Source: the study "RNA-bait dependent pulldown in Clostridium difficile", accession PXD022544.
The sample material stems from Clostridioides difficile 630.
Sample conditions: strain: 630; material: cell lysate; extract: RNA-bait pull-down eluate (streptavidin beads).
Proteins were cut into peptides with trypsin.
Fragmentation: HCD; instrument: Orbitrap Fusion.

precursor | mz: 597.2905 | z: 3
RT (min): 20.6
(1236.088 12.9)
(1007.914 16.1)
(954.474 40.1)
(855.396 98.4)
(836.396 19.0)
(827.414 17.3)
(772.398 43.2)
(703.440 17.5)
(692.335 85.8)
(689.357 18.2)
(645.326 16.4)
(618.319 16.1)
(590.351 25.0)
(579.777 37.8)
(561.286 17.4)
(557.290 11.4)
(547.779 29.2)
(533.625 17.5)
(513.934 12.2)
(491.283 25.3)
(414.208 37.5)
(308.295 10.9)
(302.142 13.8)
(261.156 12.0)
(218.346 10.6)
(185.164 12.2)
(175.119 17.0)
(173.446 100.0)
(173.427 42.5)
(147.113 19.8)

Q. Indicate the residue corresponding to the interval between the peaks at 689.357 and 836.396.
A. Taking the difference yields 147.039, in agreement with methionine (M) with oxidation, residue mass 147.035.

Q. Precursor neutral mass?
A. 1788.850 Da, obtained as 3 × (m/z − 1.00728).

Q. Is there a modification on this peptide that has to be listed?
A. Yes, specifically oxidation on M9.

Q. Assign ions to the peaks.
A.
y1: 147.113
y2: 261.156
y5: 618.319
y6: 689.357
y7: 836.396
b6: 692.335
b7: 855.396
b8: 954.474
y7-CH4SO: 772.398

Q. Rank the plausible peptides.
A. SGIRYDYVM[+15.9949]ADKNNK
Estimated confidence: secure, 99%

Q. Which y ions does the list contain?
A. y1, y2, y5, y6 and y7.

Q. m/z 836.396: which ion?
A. The ion observed at m/z 836.396 is y7. It represents the last 7 residues (MADKNNK), charge 1+.

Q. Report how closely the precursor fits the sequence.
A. Using the theoretical m/z of 597.2894, one obtains an error of +1.8 ppm.

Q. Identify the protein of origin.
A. Iron-sulfur protein (CD630_09980, Q18AK0), residues 416 to 430.